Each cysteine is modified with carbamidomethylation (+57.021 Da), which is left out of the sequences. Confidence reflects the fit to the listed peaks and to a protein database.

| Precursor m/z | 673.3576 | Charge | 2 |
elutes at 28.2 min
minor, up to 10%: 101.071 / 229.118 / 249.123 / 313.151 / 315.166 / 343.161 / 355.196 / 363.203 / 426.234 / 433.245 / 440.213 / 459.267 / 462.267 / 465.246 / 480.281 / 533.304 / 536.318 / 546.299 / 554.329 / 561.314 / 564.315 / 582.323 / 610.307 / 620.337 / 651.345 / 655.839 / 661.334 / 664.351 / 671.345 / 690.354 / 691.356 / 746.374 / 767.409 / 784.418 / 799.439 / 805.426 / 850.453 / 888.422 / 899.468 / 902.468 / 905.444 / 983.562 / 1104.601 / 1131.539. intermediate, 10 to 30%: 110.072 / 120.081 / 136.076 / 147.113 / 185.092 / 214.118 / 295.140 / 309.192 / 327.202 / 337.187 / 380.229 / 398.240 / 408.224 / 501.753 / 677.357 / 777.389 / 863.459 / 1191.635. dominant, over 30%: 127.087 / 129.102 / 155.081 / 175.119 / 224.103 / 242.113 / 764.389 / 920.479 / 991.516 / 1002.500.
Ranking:
1. GPSLAGVSGSASSIR, high
Mods: none | Formula: C55H96N18O21 | Theoretical neutral mass: 1344.6997 Da | Error: +0.7 ppm | Matched intensity: 69% | Cleavages seen: 11 of 14 | Protein's organism: Capra hircus | Neutral mass: 1344.701 Da
Assigned peaks: 127.087: a2, 155.081: b2, 175.119: y1, 185.092: internal PS, 214.118: a3, 224.103: b3-H2O, 242.113: b3, 315.166: internal AGVS, 327.202: a4, 337.187: b4-H2O, 355.196: b4, 398.240: a5, 408.224: b5-H2O, 426.234: b5, 462.267: y4, 465.246: b6-H2O, 533.304: y5, 554.329: a7, 564.315: b7-H2O, 582.323: b7, 620.337: y6, 651.345: b8-H2O, 664.351: precursor-H2O(2+), 677.357: y7, 746.374: y8-H2O, 764.389: y8, 863.459: y9, 902.468: y10-H2O, 920.479: y10, 991.516: y11, 1104.601: y12, 1191.635: y13

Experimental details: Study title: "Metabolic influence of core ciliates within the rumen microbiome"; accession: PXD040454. The sample comes from Capra hircus. Genome-centric metaproteomics of rumen fluid from lactating cattle and goats fed a control diet or a diet supplemented with corn oil and wheat starch, to describe the metabolic niches of rumen protozoa (ciliates) relative to bacteria and their link to methane emission. This dataset holds goat rumen fluid metaproteomes. The sample: material: rumen fluid. The proteins had been digested by trypsin. The instrument used was Q Exactive HF.